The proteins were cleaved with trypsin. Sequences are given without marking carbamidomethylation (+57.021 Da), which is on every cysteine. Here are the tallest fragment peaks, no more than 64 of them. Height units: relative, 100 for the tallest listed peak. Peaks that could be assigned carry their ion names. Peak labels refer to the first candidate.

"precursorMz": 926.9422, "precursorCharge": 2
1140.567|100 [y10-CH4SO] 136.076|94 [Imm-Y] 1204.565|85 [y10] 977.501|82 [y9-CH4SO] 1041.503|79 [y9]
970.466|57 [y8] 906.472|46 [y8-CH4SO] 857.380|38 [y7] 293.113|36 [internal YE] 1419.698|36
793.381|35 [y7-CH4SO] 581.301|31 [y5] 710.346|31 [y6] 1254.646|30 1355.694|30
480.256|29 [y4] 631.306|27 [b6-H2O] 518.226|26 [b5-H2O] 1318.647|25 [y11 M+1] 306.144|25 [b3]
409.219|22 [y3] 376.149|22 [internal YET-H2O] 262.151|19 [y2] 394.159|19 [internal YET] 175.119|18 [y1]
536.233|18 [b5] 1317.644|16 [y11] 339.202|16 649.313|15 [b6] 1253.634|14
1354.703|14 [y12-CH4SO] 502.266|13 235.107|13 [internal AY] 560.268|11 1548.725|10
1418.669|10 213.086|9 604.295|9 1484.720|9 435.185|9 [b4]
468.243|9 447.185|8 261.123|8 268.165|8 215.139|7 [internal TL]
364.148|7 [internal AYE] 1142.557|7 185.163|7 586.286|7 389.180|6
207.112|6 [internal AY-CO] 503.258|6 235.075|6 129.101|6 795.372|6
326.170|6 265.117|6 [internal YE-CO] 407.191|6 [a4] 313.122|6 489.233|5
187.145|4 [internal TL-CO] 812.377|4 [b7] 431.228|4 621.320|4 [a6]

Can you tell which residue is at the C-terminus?
That is arginine (R).

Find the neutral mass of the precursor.
Applying (m/z − 1.00728) × 2 yields 1851.870 Da.

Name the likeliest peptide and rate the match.
AAYETLYALM(+15.99)ETAFSR (almost certain)